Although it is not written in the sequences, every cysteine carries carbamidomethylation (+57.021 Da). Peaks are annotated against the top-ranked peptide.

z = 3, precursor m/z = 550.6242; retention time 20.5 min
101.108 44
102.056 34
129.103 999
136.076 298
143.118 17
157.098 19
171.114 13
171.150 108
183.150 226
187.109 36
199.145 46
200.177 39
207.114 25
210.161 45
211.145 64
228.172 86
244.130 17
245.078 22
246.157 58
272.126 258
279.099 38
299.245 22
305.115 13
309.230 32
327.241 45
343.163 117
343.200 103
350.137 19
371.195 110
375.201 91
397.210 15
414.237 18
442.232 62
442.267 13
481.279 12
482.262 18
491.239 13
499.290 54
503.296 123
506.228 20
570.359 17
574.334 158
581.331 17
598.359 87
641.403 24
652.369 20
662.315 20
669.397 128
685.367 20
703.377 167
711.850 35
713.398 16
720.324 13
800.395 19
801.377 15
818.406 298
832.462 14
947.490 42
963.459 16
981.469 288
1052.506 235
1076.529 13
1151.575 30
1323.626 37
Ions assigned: a(1) 101.108, imm(E) 102.056, VG-CO internal 129.103, imm(Y) 136.076, VA-CO internal 143.118, VG internal 157.098, VA internal 171.114, VV-CO internal 171.150, VV internal 199.145, a(2) 200.177, b(2)-H2O 210.161, b(2)-NH3 211.145, b(2) 228.172, DE internal 245.078, y(2) 246.157, VGD internal 272.126, YD internal 279.099, a(3) 299.245, b(3)-H2O 309.230, b(3) 327.241, GDVA internal 343.163, AYD internal 350.137, VVGD internal 371.195, y(3) 375.201, b(5)-H2O 481.279, b(5)-NH3 482.262, y(8) 2+ 491.239, b(5) 499.290, y(4) 503.296, y(5) 574.334, b(6)-NH3 581.331, b(6) 598.359, a(7) 641.403, b(7)-NH3 652.369, y(12) 2+ 662.315, b(7) 669.397, y(6)-H2O 685.367, y(6) 703.377, y(13) 2+ 711.850, y(7)-H2O 800.395, y(7)-NH3 801.377, y(7) 818.406, b(8) 832.462, b(9) 947.490, y(8)-H2O 963.459, y(8) 981.469, y(9) 1052.506, b(10) 1076.529, y(10) 1151.575, y(12) 1323.626
Proposed sequence: KVVGDVAYDEAKERA
ID confidence: firm
PTMs: none; Source protein: C-1-tetrahydrofolate synthase, cytoplasmic (MTHFD1, P11586); Species: Homo sapiens; Neutral mass: 1648.851 Da

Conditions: Material from Homo sapiens was analysed. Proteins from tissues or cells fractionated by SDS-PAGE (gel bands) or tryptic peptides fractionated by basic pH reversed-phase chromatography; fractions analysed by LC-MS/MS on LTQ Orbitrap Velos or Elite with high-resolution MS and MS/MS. Fragmentation method: HCD.